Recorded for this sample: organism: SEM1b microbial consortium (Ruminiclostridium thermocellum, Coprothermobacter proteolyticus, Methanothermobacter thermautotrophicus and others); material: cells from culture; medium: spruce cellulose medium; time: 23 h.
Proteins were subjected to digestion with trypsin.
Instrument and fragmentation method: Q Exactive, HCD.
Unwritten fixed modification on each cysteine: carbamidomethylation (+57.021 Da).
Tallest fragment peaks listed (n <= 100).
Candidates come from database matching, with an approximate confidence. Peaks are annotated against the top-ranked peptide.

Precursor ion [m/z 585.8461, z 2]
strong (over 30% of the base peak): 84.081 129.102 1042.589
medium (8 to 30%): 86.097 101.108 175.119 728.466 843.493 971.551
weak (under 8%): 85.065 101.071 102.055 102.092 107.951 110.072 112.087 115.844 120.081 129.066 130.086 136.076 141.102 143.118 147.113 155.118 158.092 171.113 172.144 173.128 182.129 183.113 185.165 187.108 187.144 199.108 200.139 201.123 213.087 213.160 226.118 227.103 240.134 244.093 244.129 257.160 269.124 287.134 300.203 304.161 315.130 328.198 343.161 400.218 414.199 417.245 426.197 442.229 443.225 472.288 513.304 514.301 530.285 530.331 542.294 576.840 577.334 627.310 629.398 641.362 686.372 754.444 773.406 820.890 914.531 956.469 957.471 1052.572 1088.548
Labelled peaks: 175.119 (y1 +R), 304.161 (y2 +E), 417.245 (y3 +L), 530.331 (y4 +L), 629.398 (y5 +V), 728.466 (y6 +V), 843.493 (y7 +D), 914.531 (y8 +A), 971.551 (y9 +G), 1042.589 (y10 +A), 200.139 (b2 +KA), 257.160 (b3 +G), 328.198 (b4 +A), 443.225 (b5 +D), 542.294 (b6 +V), 641.362 (b7 +V), 754.444 (b8 +L), 158.092 (y1-NH3), 287.134 (y2-NH3), 400.218 (y3-NH3), 513.304 (y4-NH3), 182.129 (b2-H2O), 183.113 (b2-NH3), 240.134 (b3-NH3), 426.197 (b5-NH3), 101.108 (a1), 172.144 (a2), 300.203 (a4), 514.301 (a6), 576.840 (precursor-H2O 2+), 577.334 (precursor-NH3 2+), 101.071 (internal AG-CO), 129.066 (internal AG), 185.165 (internal VL-CO), 213.160 (internal VL), 244.093 (internal GAD), 315.130 (internal AGAD), 343.161 (internal GADV), 84.081 (imm. K-NH3), 86.097 (imm. L/I), 102.055 (imm. E), 112.087 (imm. R-NH3)
Likeliest peptide: KAGADVVLLER
Reliability: 99%
Modified residues: none; Monoisotopic mass: 1169.6768 Da; Mass error: +0.7 ppm; Explained intensity: 69%; Cleavages seen: 10 of 10; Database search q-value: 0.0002; Source protein: FAD-dependent pyridine nucleotide-disulfide oxidoreductase (TEPIRE1_1469, F4LUX7); Position in protein: 22-32; Neutral mass: 1169.678 Da; Stretches of unproven order: none